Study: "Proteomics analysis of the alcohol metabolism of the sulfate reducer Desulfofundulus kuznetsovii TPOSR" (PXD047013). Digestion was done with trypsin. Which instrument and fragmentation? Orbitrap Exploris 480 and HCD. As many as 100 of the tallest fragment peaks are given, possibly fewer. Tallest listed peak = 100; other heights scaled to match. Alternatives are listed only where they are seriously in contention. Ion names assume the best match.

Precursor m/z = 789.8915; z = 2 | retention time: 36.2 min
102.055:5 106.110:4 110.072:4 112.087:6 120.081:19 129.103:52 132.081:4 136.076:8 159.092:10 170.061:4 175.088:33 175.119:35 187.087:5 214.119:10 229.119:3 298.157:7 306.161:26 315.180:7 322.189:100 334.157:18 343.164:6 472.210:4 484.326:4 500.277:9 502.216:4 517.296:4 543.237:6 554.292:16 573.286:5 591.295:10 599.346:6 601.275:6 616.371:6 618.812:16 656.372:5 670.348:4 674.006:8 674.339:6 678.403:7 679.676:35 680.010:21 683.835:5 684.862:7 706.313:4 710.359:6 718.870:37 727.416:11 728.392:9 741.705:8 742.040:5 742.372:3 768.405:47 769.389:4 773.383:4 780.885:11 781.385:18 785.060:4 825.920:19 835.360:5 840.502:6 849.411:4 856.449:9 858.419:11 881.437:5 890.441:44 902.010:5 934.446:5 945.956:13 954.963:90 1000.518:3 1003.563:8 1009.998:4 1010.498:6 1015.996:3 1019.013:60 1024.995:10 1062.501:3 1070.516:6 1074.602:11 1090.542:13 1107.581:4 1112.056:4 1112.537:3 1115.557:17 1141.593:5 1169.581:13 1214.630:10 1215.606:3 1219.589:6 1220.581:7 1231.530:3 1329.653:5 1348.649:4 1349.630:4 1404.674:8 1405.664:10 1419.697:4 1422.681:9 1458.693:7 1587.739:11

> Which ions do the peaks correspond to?
y1 +R	175.119
y3 +WR	517.296
y4 +V	616.371
y8	1107.581
y8^2	554.292
y9^2 +E	618.812
b3 +GGV	214.119
b4 +E	343.164
b5 +E	472.210
b6 +A	543.237
b7 +Y	706.313
b10 +QEV	1062.501
b12 +WR	1404.674
y3-NH3	500.277
y4-NH3	599.346
y5-H2O	727.416
y5-NH3	728.392
y6-NH3	856.449
y8-NH3	1090.542
y9-NH3	1219.589
y10-NH3	1348.649
y10-H2O^2	674.339
b11-NH3	1231.530
precursor-H2O^2	780.885
precursor-NH3^2	781.385
immonium E	102.055
immonium R-NH3	112.087
immonium Y	136.076
immonium W	159.092

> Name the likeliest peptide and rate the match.
GGVEEAYQEVWRR
Assignment confidence: very high
Other candidates: none close